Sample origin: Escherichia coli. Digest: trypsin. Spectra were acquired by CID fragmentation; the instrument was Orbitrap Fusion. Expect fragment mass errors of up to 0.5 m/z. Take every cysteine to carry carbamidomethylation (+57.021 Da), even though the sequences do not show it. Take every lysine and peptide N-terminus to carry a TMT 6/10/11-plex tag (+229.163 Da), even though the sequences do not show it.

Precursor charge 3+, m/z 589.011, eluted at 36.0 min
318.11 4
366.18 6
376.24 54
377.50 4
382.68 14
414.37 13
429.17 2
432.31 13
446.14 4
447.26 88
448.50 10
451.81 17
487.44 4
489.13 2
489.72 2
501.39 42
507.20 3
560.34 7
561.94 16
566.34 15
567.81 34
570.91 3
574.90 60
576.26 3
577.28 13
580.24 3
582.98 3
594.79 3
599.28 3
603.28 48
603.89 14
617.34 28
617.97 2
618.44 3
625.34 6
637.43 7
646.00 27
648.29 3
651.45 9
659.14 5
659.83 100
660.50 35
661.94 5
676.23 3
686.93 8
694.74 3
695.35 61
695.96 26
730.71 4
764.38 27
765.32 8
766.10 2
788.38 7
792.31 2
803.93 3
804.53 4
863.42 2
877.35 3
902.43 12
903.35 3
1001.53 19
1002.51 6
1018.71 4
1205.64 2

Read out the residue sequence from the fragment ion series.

In neutral form, the 3+ precursor at m/z 589.011 has a mass of 1764.011 Da.

y series | from C-terminus | start H2O + H+ (19.018):
y1 376.24: +357.22 = K(+229.16)
y2 447.26: +71.02 = A
y3 560.34: +113.08 = L/I
y4 617.34: +57.00 = G
y5 764.38: +147.04 = a mass that would fit F, or M(+15.99)
y6 863.42: +99.04 = V
Whole peptide (MH+) minus the last y ion: 901.60 = a gap of unknown composition

The b ions, taken from the N-terminus, build up from a proton (1.007):
b2 414.37: +413.36 = possibly A + L/I, or P + S, after taking off the terminal +229.16
b4 625.34: +210.97 = possibly N + P
b5 788.38: +163.04 = Y
b6 902.43: +114.05 = N
b7 1001.53: +99.10 = V
b9 1205.64: +204.11 = possibly F + G, or G + M(+15.99)
Gap from the last b ion to MH+ - H2O: 541.37 = a gap of unknown composition

That gives <413.36><210.97>YNV<147.04>GLAK; these steps do not settle the rest. L stands for leucine or isoleucine, which have the same mass.

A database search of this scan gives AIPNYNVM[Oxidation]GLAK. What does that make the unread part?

[TMT6plex]-AI accounts for the 413.36 gap (calc. 413.284).
PN accounts for the 210.97 gap (calc. 211.096).
M[Oxidation] accounts for the 147.04 gap (calc. 147.035).
Total: 1764.001 Da calculated, 1764.011 Da from the precursor.

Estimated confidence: very high
Fragment ions: 376.24: y_1, 447.26: y_2, 560.34: y_3, 617.34: y_4, 764.38: y_5, 382.68: y_5++, 863.42: y_6, 432.31: y_6++, 570.91: y_8++, 676.23: y_10++, 414.37: b_2, 625.34: b_4, 788.38: b_5, 902.43: b_6, 451.81: b_6++, 1001.53: b_7, 501.39: b_7++, 574.90: b_8++, 1205.64: b_9, 603.28: b_9++, 659.83: b_10++, 695.35: b_11++, 765.32: y_5 M+1, 903.35: b_6 M+1, 1002.51: b_7 M+1